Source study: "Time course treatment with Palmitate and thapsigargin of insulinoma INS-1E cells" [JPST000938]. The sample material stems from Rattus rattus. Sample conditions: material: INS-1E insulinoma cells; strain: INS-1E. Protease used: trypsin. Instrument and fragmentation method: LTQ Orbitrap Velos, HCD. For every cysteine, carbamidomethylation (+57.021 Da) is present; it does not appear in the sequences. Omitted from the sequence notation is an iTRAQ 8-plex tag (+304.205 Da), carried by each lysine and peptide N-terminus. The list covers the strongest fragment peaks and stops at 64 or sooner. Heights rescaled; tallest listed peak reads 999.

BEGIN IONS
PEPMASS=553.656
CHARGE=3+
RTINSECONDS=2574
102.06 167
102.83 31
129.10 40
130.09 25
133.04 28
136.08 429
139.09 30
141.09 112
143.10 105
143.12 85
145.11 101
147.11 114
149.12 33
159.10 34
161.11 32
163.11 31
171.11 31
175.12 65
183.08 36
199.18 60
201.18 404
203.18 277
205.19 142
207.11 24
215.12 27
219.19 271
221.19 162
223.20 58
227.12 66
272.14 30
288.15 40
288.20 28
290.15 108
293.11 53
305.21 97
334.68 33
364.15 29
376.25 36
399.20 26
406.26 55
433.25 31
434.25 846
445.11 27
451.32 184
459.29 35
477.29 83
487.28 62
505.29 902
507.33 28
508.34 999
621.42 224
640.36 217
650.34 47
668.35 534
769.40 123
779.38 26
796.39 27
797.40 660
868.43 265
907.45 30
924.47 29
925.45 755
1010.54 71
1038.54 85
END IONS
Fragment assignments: {"Imm-E": 102.06, "Imm-Y": 136.08, "internal GL-CO": 143.12, "internal GL": 171.11, "internal YE": 293.11, "tag ion": 305.21, "internal AYE": 364.15, "a1": 406.26, "b1": 434.25, "y1": 451.32, "a2": 477.29, "b2-H2O": 487.28, "b2": 505.29, "y2": 508.34, "y3": 621.42, "a3": 640.36, "b3-H2O": 650.34, "b3": 668.35, "a4": 769.40, "b4-H2O": 779.38, "b4": 797.40, "b5": 868.43, "b6": 925.45, "a7": 1010.54, "b7": 1038.54}
Leading candidate: EAYEAGLIGK [confident]
Molecular formula: C61[13C]14H123N17[15N]2O22; Explained intensity: 71%; Bonds covered: 9 of 9; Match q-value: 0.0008; Source protein: NADH dehydrogenase [ubiquinone] flavoprotein 1, mitochondrial (Ndufv1, A0A8I6ALF5); Order not shown by the fragments: none